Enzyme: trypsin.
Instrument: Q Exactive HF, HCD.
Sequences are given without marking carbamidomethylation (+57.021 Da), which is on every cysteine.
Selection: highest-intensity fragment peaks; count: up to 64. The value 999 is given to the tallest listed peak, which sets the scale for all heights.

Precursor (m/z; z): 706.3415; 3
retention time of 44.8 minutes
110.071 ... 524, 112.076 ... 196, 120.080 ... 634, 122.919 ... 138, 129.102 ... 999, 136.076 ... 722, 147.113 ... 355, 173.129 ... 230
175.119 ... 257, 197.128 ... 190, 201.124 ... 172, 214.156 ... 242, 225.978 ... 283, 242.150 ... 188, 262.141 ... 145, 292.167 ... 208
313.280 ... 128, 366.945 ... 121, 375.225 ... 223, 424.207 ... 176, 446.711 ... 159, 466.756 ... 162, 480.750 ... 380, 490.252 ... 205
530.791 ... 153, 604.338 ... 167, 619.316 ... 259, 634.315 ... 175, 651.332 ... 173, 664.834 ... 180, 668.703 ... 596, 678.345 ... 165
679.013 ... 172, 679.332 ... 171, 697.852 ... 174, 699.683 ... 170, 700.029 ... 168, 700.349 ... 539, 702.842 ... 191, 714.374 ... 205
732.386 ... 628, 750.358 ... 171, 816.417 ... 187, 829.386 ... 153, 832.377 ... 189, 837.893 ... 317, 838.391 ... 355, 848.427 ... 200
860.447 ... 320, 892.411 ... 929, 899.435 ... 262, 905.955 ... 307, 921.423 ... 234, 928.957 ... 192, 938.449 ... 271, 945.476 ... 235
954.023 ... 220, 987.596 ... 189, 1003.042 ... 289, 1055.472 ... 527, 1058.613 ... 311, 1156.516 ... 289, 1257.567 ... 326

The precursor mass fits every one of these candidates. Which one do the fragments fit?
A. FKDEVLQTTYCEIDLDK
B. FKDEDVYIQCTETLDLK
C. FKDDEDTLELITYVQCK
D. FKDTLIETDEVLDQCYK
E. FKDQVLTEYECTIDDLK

Candidate A, FKDEVLQTTYCEIDLDK. b and y ions with a match: 13 for A, 3 for B, 3 for C, 2 for D and 6 for E.

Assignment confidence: 99%
Peak labels:
ion	m/z
immonium F	120.08
y1-H2O	129.10
immonium Y	136.08
y1	147.11
y2	262.14
y3	375.23
y7^2+	446.71
y4	490.25
b5	619.32
b6	732.39
b7	860.45
y7	892.41
y15^2+	921.42
y8	1055.47
y9	1156.52
y10	1257.57